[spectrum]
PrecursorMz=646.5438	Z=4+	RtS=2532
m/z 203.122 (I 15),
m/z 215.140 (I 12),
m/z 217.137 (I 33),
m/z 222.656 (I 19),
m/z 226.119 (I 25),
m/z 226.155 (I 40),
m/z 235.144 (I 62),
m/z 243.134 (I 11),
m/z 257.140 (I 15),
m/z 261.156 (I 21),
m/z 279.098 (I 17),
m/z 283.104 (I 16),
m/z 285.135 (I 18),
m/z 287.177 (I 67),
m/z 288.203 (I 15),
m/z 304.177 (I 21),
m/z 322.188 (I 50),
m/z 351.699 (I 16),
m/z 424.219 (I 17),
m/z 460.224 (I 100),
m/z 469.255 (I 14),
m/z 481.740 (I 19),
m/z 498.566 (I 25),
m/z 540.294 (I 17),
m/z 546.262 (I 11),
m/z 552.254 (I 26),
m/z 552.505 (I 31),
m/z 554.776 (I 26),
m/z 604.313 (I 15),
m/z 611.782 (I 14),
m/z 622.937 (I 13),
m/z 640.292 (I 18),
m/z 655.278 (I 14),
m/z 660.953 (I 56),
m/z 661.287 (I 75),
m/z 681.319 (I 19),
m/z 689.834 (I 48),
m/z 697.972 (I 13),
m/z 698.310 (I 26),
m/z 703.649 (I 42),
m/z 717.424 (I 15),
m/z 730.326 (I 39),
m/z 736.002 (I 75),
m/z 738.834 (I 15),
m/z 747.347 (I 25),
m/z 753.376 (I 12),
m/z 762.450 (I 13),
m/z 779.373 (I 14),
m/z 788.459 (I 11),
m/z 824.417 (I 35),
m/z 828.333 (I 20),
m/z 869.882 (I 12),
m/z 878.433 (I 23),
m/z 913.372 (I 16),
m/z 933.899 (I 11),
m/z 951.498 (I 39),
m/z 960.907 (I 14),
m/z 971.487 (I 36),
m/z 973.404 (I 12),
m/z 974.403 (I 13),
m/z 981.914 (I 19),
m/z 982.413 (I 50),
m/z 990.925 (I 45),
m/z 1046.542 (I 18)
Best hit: VYDPKNEEDDM(cam)VEMEEERLR
ID confidence: 55%
Other contenders: VYDPKNEEDDMVE(cam)MEEERLR, probability 10%; something else, probability 35%
Marked peaks for the first candidate:
460.224: y10+++
661.287: y15+++ isotope
736.002: y17+++
287.177: y4++
235.144: a2+
660.953: y15+++
982.413: y15-NH3++
689.834: y10++
990.925: y15++
703.649: y16+++
226.155: internal PK
552.505: y17++++ isotope
552.254: y17++++
747.347: y11++
498.566: y11+++
981.914: y15-H2O++
222.656: y3++
481.740: y7++
681.319: y10-NH3++
279.098: internal YD
351.699: y5++
288.203: y2+
738.834: y11-NH3++
622.937: y14+++
933.899: y14++
546.262: y8++

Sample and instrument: This sample is of Homo sapiens origin. Recorded for this sample: strain: MDA-MB-231; material: conditioned medium (secretome); health: breast cancer; time: 48 h conditioning. Digest: trypsin. Spectrometer: Q Exactive HF.